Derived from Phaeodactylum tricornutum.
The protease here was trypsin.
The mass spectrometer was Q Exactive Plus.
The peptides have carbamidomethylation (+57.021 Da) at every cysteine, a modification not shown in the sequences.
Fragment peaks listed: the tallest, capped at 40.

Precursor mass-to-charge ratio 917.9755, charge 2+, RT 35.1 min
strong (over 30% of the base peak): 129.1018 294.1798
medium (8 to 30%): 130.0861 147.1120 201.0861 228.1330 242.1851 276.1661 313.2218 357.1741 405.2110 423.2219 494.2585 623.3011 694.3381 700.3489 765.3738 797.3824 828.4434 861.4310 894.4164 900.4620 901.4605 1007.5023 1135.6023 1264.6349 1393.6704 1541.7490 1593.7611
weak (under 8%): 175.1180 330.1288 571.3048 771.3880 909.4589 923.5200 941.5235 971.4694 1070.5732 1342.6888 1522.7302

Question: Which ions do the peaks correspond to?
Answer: 147.1120 is y1 | 294.1798 is y2 | 423.2219 is y3 | 494.2585 is y4 | 623.3011 is y5 | 694.3381 is y6 | 765.3738 is y7 | 894.4164 is y8 | 1007.5023 is y9 | 1135.6023 is y10 | 1264.6349 is y11 | 1393.6704 is y12 | 1522.7302 is y13 | 1593.7611 is y14 | 797.3824 is y14^2 | 861.4310 is y15^2 | 242.1851 is b2 | 313.2218 is b3 | 571.3048 is b5 | 700.3489 is b6 | 828.4434 is b7 | 941.5235 is b8 | 1070.5732 is b9 | 1541.7490 is b14 | 771.3880 is b14^2 | 129.1018 is y1-18 | 130.0861 is y1-17 | 405.2110 is y3-18 | 923.5200 is b8-18 | 909.4589 is precursor-17^2 | 201.0861 is int. AE | 330.1288 is int. AEE

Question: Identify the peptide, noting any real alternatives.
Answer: IKAEEEKLEAAEAEFK (confidence 99%)

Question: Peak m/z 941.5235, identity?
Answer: The identity of the m/z 941.5235 peak is b8: the first 8 residues (IKAEEEKL), charge 1+.

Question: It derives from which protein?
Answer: Thioredoxin domain-containing protein (PTTT1_LOCUS926, A0A8J9T430), residues 113 to 128.

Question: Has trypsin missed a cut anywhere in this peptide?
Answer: 2, C-terminal to K2 and K7.